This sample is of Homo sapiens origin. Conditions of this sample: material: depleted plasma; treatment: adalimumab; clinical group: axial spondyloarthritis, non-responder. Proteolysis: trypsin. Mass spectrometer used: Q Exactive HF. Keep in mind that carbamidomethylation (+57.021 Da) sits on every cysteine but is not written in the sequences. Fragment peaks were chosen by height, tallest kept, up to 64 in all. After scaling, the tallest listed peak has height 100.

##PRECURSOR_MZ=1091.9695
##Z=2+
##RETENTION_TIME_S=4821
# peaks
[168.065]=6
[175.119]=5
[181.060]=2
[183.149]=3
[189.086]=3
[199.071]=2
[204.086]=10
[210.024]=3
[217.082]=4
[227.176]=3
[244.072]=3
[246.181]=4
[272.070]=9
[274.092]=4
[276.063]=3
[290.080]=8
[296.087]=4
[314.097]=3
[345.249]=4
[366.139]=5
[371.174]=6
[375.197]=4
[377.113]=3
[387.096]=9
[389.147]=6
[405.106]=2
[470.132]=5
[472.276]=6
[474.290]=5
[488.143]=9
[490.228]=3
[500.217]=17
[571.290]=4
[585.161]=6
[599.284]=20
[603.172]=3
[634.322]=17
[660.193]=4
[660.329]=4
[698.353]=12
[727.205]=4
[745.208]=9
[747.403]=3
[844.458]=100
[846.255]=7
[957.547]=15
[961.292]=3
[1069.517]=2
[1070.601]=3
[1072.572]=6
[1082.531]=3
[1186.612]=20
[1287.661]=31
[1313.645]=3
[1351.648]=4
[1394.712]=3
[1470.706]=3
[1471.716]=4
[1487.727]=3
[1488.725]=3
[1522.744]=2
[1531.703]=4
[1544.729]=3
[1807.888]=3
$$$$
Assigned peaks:
844.458: y7
1287.661: y11
599.284: int(PICEV)
1186.612: y10
500.217: int(PICE)
634.322: y5
957.547: y8
698.353: int(PICEVV)
387.096: b3-H2O
272.070: b2-H2O
488.143: b4-H2O
290.080: b2
371.174: int(PIC)
389.147: int(CEV)
1072.572: y9
474.290: y4
345.249: y3
660.193: b6-H2O
246.181: y2
217.082: int(DT)
1544.729: y13-H2O
603.172: b5-H2O
1488.725: y12-H2O+i
276.063: int(CD)
1487.727: y12-H2O
377.113: a3
747.403: y6
189.086: int(DT-CO)
405.106: b3
199.071: int(DT-H2O)
Best match: ECDTDGW(diox)TNDIPICEVVK - high, 90%
Chemical formula: C90H139N23O36S2; Mass error: +2.3 ppm; Protein's organism: Homo sapiens; Order not shown by the fragments: E1-C2, T4-W7, V17-K18